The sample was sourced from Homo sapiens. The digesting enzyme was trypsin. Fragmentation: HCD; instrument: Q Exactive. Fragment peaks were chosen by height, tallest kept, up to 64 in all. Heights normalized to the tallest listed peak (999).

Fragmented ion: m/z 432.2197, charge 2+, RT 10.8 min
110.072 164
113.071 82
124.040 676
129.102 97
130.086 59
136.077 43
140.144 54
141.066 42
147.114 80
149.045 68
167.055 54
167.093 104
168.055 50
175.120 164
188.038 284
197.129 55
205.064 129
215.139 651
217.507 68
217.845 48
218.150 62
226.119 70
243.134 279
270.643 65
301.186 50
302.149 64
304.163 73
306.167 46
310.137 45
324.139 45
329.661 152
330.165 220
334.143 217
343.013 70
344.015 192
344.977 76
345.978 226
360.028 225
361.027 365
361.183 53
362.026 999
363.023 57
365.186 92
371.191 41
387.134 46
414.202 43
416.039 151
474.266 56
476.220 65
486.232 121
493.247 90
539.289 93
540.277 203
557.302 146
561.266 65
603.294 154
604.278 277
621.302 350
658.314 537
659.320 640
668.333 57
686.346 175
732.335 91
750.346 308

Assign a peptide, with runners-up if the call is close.
#1 LEQQM[+15.9949]AK (0.99)

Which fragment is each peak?
a2 215.139 | y5 621.302 | y6 750.346 | b2 243.134 | y5-NH3 604.278 | y6-CH4SO 686.346 | y5-CH4SO 557.302 | y1-H2O 129.102 | y3 365.186 | y6-H2O 732.335 | y4 493.247 | y1 147.114 | y4-NH3 476.220 | y2 218.150 | y1-NH3 130.086 | y3-CH4SO 301.186 | b3 371.191

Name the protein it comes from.
Coronin-1C (CORO1C, Q9ULV4), residues 465 to 471.

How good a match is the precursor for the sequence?
The theoretical value, m/z 432.2182, yields a relative error of +3.5 ppm.